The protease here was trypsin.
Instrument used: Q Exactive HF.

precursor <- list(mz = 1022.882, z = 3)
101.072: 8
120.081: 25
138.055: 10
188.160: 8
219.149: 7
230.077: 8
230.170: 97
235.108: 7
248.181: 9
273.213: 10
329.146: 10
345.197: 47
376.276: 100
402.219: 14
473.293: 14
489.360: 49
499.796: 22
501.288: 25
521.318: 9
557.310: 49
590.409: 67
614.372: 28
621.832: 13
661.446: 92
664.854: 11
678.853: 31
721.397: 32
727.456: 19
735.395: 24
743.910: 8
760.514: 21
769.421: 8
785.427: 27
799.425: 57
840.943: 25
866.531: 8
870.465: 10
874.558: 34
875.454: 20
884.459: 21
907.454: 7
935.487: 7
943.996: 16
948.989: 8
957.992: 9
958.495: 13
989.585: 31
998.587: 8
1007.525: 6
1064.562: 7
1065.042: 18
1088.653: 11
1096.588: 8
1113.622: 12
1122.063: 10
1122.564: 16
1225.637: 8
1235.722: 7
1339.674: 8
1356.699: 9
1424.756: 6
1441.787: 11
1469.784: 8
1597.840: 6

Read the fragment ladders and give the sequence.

Taking the precursor at m/z 1022.882 with its charge of 3+, we get a neutral mass of 3065.624 Da.

Take water plus a proton (19.018) as the start and read the y series from the C-terminus:
y1 376.276: +357.258 = K(+229.16)
y2 489.360: +113.084 = L/I
y3 590.409: +101.049 = T
y4 661.446: +71.037 = A
y5 760.514: +99.068 = V
y6 874.558: +114.044 = N
y7 989.585: +115.027 = D
y8 1088.653: +99.068 = V
y9 1235.722: +147.069 = F
Whole peptide (MH+) minus the last y ion: 1830.91 = unidentified residues

The b-ion series, read from the N-terminus, with a start of 1.007 (one proton):
b1 345.197: +344.190 = D with the terminal +229.16
b2 402.219: +57.022 = G
b3 501.288: +99.069 = V
b4 614.372: +113.084 = L/I
b5 727.456: +113.084 = L/I
b7 998.587: +271.131 = a gap that may be D + R (this step gives no order)
b8 1113.622: +115.035 = D
b10 1356.699: +243.077 = a gap that may be D + Q, or E + N (this step gives no order)
b11 1469.784: +113.085 = L/I
b12 1597.840: +128.056 = Q

Between the cleavages of b 1597.840 and y 1235.722, by the precursor mass: 234.08 = a gap that may be M(+15.99) + S (this step gives no order)

Together the steps give [TMT6plex]-DGVLL<gap 271.131>D<gap 243.077>LQ<gap 234.08>FVDNVATLK[TMT6plex], with each open stretch written as its mass. L stands for leucine or isoleucine, which have the same mass.

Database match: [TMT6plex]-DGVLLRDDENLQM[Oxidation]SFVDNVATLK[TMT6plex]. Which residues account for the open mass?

- RD: calculated 271.128, observed 271.131
- EN: calculated 243.086, observed 243.077
- M[Oxidation]S: calculated 234.067, observed 234.08
The peptide's calculated mass is 3065.611 Da.

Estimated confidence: high, 99%
Ion assignments:
imm Q	101.07
imm F	120.08
internal DN	230.08
tag ion	230.17
internal SF	235.11
internal VDN	329.15
b1	345.20
y1	376.28
b2	402.22
a3	473.29
y2	489.36
b7++	499.80
b3	501.29
b8++	557.31
y3	590.41
b4	614.37
b9++	621.83
y4	661.45
b10++	678.85
b5	727.46
b11++	735.40
y5	760.51
b12++	799.43
b6-NH3	866.53
y6	874.56
b14-H2O++	907.45
y7	989.59
b7	998.59
y8	1088.65
b8-NH3	1096.59
b8	1113.62
b9-NH3	1225.64
y9	1235.72
b10-NH3	1339.67
b10	1356.70
a11	1441.79
b11	1469.78
b12	1597.84